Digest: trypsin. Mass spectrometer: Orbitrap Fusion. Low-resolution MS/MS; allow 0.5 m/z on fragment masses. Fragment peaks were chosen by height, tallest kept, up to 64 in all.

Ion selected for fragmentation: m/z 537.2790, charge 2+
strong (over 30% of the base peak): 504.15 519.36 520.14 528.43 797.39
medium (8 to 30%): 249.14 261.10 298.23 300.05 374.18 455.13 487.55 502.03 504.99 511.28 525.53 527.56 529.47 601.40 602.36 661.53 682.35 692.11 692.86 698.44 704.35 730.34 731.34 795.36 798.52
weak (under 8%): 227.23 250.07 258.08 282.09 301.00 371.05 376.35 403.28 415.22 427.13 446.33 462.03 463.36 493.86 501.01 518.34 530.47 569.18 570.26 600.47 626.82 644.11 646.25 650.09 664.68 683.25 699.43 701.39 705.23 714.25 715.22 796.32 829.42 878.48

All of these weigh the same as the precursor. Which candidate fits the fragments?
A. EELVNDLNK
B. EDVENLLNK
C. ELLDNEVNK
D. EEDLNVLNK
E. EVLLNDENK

B: EDVENLLNK.

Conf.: 0.99
Fragment ions: 261.10 [y2], 374.18 [y3], 415.22 [y7++], 455.13 [b4-H2O], 528.43 [p-H2O++], 569.18 [b5-H2O], 601.40 [y5], 602.36 [y5 M+1], 682.35 [b6-H2O], 730.34 [y6], 795.36 [b7-H2O], 829.42 [y7]